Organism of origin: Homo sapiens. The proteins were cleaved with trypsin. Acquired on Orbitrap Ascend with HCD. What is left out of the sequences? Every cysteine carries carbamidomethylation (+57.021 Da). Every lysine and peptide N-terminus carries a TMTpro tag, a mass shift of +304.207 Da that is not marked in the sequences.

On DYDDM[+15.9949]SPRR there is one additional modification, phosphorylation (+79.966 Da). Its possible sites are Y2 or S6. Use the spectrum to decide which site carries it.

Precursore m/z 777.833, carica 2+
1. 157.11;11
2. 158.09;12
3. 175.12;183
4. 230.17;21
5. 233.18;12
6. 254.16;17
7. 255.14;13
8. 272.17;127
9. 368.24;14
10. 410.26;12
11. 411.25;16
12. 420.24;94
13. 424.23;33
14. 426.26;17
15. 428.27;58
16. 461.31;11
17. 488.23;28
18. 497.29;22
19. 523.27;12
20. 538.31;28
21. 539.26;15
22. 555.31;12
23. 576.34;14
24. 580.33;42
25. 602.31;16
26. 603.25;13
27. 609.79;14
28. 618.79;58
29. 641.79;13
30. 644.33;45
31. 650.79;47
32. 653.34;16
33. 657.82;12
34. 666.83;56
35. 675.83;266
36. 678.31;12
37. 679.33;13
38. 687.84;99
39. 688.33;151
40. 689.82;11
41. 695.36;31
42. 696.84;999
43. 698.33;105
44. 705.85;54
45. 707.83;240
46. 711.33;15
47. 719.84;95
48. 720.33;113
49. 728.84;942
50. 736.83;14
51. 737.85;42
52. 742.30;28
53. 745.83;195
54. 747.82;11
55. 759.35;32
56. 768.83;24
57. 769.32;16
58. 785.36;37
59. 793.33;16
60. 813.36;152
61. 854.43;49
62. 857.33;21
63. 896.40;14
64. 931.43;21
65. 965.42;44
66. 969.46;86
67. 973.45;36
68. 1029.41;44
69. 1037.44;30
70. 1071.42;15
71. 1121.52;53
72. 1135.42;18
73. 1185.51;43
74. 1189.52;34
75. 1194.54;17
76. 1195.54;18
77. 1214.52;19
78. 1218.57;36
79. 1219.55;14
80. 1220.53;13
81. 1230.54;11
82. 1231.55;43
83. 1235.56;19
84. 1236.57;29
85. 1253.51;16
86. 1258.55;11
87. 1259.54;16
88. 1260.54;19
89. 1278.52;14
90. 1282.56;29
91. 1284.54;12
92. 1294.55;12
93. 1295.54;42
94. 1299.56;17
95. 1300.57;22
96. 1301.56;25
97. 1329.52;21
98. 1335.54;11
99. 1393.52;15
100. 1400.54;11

There is a fit between b3 at 698.33, y5 at 742.30 and b4 at 813.36 and S6, and none between b3 at 698.33, y5 at 742.30 and b4 at 813.36 and Y2. The site is S6: DYDDM[+15.9949]S[+79.9663]PRR.

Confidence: high
Not ruled out: DYDDM[+15.9949]S[+79.9663]RPR (very low)
Fragment matches (top candidate):
* 728.84 = p-H3PO4++
* 745.83 = p-CH4SO++
* 175.12 = y1
* 813.36 = b4
* 698.33 = b3
* 420.24 = b1
* 428.27 = y3
* 644.33 = y5-H3PO4
* 1029.41 = b6-H3PO4
* 785.36 = a4
* 759.35 = y6-H3PO4
* 1037.44 = y8-H3PO4
* 1282.56 = b8-H3PO4
* 742.30 = y5
* 768.83 = p-H2O++
* 497.29 = y4-H3PO4
* 857.33 = y6
* 1135.42 = y8
* 793.33 = y6-CH4SO
* 769.32 = p-NH3++
* 411.25 = y3-NH3
* 1071.42 = y8-CH4SO
* 896.40 = b5-CH4SO
* 641.79 = b8-H3PO4++
* 410.26 = y3-H2O
* 678.31 = y5-CH4SO
* 158.09 = y1-NH3
* 555.31 = a2
* 157.11 = y1-H2O